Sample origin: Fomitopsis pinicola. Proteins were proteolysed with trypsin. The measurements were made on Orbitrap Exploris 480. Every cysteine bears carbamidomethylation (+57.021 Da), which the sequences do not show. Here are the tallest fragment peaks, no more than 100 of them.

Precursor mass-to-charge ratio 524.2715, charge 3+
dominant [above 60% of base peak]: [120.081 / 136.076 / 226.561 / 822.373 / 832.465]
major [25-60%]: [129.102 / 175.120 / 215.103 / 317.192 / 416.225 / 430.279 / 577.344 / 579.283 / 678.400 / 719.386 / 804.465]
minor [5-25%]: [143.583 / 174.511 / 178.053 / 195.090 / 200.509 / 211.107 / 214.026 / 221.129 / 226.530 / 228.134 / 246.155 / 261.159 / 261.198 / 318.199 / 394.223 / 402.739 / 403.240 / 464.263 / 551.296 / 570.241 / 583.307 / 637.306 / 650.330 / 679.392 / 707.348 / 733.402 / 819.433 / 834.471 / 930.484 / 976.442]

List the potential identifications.
RTSAYAGDATFIAAR
Certainty: high
Competing matches: none

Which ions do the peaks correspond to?
y(1)+: 175.120
y(2)+: 246.155
y(3)+: 317.192
y(4)+: 430.279
y(5)+: 577.344
y(6)+: 678.400
b(4)+: 416.225
b(5)+: 579.283
b(6)+: 650.330
b(7)+: 707.348
b(8)+: 822.373
b(10)-H2O+: 976.442
a(5)+: 551.296
internal FI: 261.159
imm. F: 120.081
imm. Y: 136.076

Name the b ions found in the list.
b4, b5, b6, b7 and b8.